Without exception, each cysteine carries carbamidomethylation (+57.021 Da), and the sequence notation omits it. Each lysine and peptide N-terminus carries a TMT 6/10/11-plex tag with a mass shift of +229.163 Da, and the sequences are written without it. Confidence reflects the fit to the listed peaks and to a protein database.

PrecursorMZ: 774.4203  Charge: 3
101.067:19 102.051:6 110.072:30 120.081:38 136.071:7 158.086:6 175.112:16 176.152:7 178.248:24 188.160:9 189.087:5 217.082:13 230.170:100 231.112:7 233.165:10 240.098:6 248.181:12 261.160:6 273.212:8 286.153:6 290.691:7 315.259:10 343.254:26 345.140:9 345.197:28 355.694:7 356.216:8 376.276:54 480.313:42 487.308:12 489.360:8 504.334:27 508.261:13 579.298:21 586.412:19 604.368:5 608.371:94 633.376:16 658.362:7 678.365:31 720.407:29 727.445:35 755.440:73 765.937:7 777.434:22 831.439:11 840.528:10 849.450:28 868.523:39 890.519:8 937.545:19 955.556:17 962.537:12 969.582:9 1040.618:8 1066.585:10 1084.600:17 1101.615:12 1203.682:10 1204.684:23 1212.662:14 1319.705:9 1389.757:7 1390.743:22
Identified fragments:
mz,ion
376.276,y1 +K
504.334,y2 +Q
633.376,y3 +E
720.407,y4 +S
849.450,y5 +E
962.537,y6 +L
343.254,b1 +I
480.313,b2 +H
608.371,b3 +Q
755.440,b4 +F
868.523,b5 +L
955.556,b6 +S
1084.600,b7 +E
1212.662,b8 +Q
487.308,y2-NH3
831.439,y5-H2O
937.545,b6-H2O
1066.585,b7-H2O
315.259,a1
727.445,a4
840.528,a5
189.087,internal SE-CO
217.082,internal SE
233.165,internal FL-CO
261.160,internal FL
345.140,internal SEQ
110.072,immonium H
120.081,immonium F
230.170,cleaved tag
Candidate: IHQFLSEQFLESEQK
Assignment confidence: confident
Modified residues: only the fixed ones
Explained intensity: 66%
Bonds covered: 14 of 14
Species: Homo sapiens
Measured neutral mass: 2320.239 Da
Order not fixed by the main ion series: none

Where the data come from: organism=Homo sapiens. Sample details: material: secretome (cell culture supernatant). Digestion protease: trypsin. These spectra were measured on Q Exactive.